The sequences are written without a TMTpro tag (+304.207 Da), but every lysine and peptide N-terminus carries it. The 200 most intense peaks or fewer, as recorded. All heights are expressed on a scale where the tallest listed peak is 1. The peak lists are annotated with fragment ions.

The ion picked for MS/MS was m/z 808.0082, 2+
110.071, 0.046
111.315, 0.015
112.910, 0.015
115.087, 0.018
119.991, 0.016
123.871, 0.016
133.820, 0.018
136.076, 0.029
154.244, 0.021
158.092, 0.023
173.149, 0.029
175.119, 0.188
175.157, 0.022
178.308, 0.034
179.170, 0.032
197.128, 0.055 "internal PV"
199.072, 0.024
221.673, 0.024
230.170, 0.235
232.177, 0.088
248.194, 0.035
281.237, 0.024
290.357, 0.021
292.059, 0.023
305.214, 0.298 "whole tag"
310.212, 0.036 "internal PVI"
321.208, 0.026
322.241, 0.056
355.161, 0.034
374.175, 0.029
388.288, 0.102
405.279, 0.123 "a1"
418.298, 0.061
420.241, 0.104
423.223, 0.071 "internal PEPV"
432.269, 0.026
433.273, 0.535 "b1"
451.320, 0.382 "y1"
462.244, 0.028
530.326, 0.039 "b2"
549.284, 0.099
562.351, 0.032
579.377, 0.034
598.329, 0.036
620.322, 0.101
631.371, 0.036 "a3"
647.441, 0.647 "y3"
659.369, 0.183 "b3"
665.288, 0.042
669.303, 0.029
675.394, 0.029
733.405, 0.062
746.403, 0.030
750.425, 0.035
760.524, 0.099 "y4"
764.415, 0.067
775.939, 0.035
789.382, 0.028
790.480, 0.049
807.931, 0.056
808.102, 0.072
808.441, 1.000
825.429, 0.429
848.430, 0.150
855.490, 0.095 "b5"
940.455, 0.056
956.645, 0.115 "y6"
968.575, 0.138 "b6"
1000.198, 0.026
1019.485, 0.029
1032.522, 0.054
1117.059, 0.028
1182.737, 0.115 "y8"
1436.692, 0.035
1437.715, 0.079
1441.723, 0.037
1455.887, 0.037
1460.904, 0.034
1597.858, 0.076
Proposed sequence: QPEPVIPVK, near certain, 98%
Molecular formula: C63[13C]14H129N13[15N]4O19 | Precursor mass error: +1.0 ppm | Explained intensity: 40% | Backbone bonds with an ion: 6 of 8 | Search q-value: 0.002 | Order not shown by the fragments: P4-V5, P7-V8

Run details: Derived from Mus musculus. Sample conditions: strain: C57BL/6J; genotype: wild type; mixed in run: ages 6, 15, 24 and 30 months. Proteins were digested with trypsin. Source instrument: Orbitrap Fusion Lumos.